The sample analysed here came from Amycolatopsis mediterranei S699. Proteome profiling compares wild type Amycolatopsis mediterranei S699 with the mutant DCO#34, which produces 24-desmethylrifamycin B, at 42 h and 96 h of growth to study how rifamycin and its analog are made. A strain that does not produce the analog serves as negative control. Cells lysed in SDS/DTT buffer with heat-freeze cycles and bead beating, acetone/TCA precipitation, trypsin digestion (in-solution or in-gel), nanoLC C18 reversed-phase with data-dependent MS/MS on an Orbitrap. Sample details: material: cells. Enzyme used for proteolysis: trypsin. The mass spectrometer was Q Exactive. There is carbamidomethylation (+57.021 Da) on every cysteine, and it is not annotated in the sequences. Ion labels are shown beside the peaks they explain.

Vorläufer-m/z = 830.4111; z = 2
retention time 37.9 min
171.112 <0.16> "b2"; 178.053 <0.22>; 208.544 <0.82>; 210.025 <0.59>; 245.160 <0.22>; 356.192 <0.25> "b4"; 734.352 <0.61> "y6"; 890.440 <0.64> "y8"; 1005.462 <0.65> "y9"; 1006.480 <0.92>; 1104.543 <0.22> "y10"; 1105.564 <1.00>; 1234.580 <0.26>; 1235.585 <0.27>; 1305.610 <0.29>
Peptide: LGGQAEVDGVSGTWQR (probable, 90%)
Modified residues: none
Chemical formula: C70H110N22O25
Theoretical neutral mass: 1658.8012 Da
Precursor mass error: +3.9 ppm
Explained intensity: 36%
Bonds covered: 6 of 15
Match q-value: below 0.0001
Source protein: Circadian input-output histidine kinase CikA (RAM_34820, A0A9R0P368)
Protein positions: 814-829
Protein's organism: Amycolatopsis mediterranei